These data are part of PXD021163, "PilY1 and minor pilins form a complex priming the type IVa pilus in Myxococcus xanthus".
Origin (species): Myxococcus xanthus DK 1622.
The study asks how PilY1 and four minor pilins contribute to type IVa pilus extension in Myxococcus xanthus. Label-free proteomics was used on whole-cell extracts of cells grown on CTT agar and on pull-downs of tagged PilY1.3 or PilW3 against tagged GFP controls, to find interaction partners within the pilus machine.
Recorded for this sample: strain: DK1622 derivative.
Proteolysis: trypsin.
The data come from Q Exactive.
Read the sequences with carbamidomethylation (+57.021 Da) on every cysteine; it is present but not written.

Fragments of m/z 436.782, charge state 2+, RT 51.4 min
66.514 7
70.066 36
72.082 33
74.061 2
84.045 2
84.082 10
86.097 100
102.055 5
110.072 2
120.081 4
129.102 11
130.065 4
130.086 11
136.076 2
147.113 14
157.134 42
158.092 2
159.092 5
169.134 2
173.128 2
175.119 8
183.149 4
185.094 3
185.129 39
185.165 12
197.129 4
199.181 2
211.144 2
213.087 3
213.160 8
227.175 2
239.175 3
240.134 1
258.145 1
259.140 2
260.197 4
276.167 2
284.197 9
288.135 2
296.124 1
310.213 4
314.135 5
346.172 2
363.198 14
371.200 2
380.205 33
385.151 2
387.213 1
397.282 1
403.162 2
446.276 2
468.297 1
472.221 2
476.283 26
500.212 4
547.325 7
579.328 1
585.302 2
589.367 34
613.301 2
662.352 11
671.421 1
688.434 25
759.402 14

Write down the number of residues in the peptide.
8 residues in total.

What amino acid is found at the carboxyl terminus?
Residue: arginine (R).

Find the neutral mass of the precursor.
(m/z − 1.00728) × 2 = 871.549 Da.

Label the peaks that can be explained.
mz,ion
175.119,y1
276.167,y2
363.198,y3
476.283,y4
589.367,y5
688.434,y6
185.129,b2
284.197,b3
397.282,b4
158.092,y1-NH3
259.140,y2-NH3
346.172,y3-NH3
157.134,a2
185.165,internal LV-CO
199.181,internal LL-CO
213.160,internal LV
227.175,internal LL
72.082,immonium V
74.061,immonium T
86.097,immonium L/I

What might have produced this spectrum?
ALVLLSTR
Conf.: 99%

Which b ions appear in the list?
b2, b3 and b4.

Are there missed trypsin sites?
No.